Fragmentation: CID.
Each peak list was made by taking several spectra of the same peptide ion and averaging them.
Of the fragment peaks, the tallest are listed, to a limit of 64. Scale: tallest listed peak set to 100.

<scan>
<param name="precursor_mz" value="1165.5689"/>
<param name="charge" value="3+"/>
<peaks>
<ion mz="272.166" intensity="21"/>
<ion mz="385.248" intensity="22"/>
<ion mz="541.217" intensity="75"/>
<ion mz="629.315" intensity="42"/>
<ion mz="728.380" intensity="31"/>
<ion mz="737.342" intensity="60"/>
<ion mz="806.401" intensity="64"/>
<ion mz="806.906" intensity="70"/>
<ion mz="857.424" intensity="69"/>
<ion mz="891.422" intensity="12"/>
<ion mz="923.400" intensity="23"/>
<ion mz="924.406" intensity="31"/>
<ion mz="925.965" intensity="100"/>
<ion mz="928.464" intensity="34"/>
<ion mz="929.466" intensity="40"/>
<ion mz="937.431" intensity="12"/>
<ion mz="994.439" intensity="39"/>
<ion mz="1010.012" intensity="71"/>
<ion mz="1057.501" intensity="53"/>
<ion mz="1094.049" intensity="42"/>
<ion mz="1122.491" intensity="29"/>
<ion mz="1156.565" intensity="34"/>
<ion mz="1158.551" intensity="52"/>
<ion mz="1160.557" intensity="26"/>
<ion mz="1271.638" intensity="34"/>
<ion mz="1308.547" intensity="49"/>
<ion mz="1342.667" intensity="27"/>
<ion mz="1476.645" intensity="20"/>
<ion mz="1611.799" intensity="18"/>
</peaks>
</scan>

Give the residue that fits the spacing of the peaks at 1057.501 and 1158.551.
The gap equals 101.050 and corresponds to threonine (T), which has a residue mass of 101.048.

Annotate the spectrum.
272.166 -> y2 +PR | 385.248 -> y3 +L | 629.315 -> y5 +DE | 728.380 -> y6 +V | 857.424 -> y7 +E | 928.464 -> y8 +A | 1057.501 -> y9 +E | 1158.551 -> y10 +T | 1271.638 -> y11 +L | 1342.667 -> y12 +A | 1611.799 -> y15 +PTA | 806.401 -> y15^2 | 925.965 -> y18^2 +PAA | 1010.012 -> y20^2 +PA | 1094.049 -> y22^2 +PA | 541.217 -> b5 | 737.342 -> b7 +PV | 923.400 -> b9 +DA | 994.439 -> b10 +A | 1122.491 -> b11 +Q | 1308.547 -> b13 +GE | 1476.645 -> b15 +PA | 806.906 -> y15^2 iso1 | 929.466 -> y8 iso1

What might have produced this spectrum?
EGEPQPVDAAQGEPAPAPAAPTAALTEAEVDELPR - 99%

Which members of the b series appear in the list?
b5, b7, b9, b10, b11, b13 and b15.

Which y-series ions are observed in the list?
y2, y3, y5, y6, y7, y8, y9, y10, y11, y12, y15, y18, y20 and y22.

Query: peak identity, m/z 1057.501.
Peak m/z 1057.501 -> y9: the last 9 residues (EAEVDELPR), charge 1+.

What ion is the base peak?
m/z: 925.965 | Ion: y18^2 | Description: the last 18 residues (PAAPTAALTEAEVDELPR), charge 2+